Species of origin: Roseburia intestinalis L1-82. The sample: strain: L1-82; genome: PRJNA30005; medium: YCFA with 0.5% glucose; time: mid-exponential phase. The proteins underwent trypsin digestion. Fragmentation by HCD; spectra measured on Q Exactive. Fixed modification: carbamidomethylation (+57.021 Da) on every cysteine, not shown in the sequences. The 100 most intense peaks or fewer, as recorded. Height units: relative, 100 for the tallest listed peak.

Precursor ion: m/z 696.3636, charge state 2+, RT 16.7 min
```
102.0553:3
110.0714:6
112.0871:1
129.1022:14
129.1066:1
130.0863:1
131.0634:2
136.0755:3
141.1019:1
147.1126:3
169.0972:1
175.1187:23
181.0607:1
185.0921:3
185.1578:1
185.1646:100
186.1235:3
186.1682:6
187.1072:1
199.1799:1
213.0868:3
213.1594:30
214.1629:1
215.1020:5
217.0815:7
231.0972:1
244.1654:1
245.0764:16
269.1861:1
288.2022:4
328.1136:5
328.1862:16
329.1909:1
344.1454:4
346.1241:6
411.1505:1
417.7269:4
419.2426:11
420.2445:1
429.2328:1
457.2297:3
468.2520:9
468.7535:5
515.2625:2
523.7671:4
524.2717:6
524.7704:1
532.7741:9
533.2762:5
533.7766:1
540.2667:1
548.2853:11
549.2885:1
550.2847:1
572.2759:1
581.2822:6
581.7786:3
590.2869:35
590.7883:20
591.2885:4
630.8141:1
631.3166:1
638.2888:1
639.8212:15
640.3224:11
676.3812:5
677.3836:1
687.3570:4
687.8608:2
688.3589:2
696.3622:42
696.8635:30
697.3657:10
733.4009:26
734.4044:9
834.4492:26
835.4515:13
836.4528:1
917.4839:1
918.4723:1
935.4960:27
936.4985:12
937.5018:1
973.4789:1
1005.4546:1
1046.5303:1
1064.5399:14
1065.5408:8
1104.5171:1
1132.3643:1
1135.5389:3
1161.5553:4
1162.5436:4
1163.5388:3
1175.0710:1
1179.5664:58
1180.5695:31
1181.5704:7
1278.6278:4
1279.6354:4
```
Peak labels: 102.0553 [immonium E], 112.0871 [immonium R-NH3], 175.1187 [y1], 185.1646 [a2], 186.1235 [GK internal], 186.1682 [a2 M+1], 187.1072 [VD-CO internal], 213.0868 [ET-H2O internal], 213.1594 [b2], 214.1629 [b2 M+1], 215.1020 [VD internal], 217.0815 [DE-CO internal], 231.0972 [ET internal], 245.0764 [DE internal], 288.2022 [y2], 328.1136 [DET-H2O internal], 328.1862 [b3], 329.1909 [b3 M+1], 344.1454 [VDE internal], 346.1241 [DET internal], 417.7269 [y7++], 419.2426 [y3], 420.2445 [y3 M+1], 429.2328 [a4], 457.2297 [b4], 468.2520 [y8++], 468.7535 [y8++ M+1], 523.7671 [y9-H2O++], 532.7741 [y9++], 533.2762 [y9++ M+1], 533.7766 [y9++ M+2], 540.2667 [b5-H2O], 548.2853 [y4], 549.2885 [y4 M+1], 581.2822 [y10-H2O++], 581.7786 [y10-H2O++ M+1], 590.2869 [y10++], 590.7883 [y10++ M+1], 591.2885 [y10++ M+2], 630.8141 [y11-H2O++], 631.3166 [y11-H2O++ M+1], 639.8212 [y11++], 640.3224 [y11++ M+1], 676.3812 [y5], 677.3836 [y5 M+1], 687.3570 [precursor-H2O++], 687.8608 [precursor-H2O++ M+1], 688.3589 [precursor-H2O++ M+2], 696.3622 [precursor++], 696.8635 [precursor++ M+1], 697.3657 [precursor++ M+2], 733.4009 [y6], 734.4044 [y6 M+1], 834.4492 [y7], 835.4515 [y7 M+1], 836.4528 [y7 M+2], 917.4839 [y8-H2O], 918.4723 [y8-NH3], 935.4960 [y8], 936.4985 [y8 M+1], 937.5018 [y8 M+2], 973.4789 [b9], 1046.5303 [y9-H2O], 1064.5399 [y9], 1065.5408 [y9 M+1], 1104.5171 [b10], 1161.5553 [y10-H2O], 1162.5436 [y10-NH3], 1163.5388 [y10-NH3 M+1], 1179.5664 [y10], 1180.5695 [y10 M+1], 1181.5704 [y10 M+2], 1278.6278 [y11], 1279.6354 [y11 M+1]
Plausible peptides: {"LVDETTGKEMIR": "99%"}
Modified residues: none
Chemical formula: C58H102N16O21S
Calculated mass: 1390.7126 Da
Precursor mass error: +0.0 ppm
Explained intensity: 93%
Bond coverage: 11 of 11
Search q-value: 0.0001
Protein match: Bacterial stress protein (yceD_2, C7G892)
Residues: 132-143
Organism: Roseburia intestinalis
Precursor neutral mass: 1390.713 Da